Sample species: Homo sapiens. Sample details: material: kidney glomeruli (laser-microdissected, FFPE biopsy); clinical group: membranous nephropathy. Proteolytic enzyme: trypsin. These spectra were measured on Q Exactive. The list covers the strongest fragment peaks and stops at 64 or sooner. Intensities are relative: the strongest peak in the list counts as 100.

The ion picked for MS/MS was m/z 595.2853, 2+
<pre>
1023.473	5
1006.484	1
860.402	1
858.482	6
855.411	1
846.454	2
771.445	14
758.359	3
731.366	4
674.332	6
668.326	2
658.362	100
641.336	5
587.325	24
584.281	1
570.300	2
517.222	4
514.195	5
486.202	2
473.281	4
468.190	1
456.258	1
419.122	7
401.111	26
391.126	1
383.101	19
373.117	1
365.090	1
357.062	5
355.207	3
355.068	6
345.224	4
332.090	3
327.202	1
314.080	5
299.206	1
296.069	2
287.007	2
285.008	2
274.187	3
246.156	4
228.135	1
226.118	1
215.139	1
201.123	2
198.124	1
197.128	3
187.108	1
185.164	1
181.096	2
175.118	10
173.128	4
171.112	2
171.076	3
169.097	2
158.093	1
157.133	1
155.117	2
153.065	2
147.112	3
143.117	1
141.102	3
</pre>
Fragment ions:
- 175.118: y1 +R
- 274.187: y2 +V
- 345.224: y3 +A
- 473.281: y4 +Q
- 587.325: y5 +N
- 658.362: y6 +A
- 771.445: y7 +I
- 858.482: y8 +S
- 332.090: b3 +C[Pyro-carbamidomethyl]ST
- 419.122: b4 +S
- 158.093: y1-NH3
- 456.258: y4-NH3
- 570.300: y5-NH3
- 641.336: y6-NH3
- 314.080: b3-H2O
- 401.111: b4-H2O
- 514.195: b5-H2O
- 391.126: a4
- 143.117: int AV-CO
- 171.112: int AV
- 173.128: int SI-CO
- 201.123: int SI
Top candidate: C[Pyro-carbamidomethyl]STSIANQAVR [moderate]
Precursor neutral mass: 1188.556 Da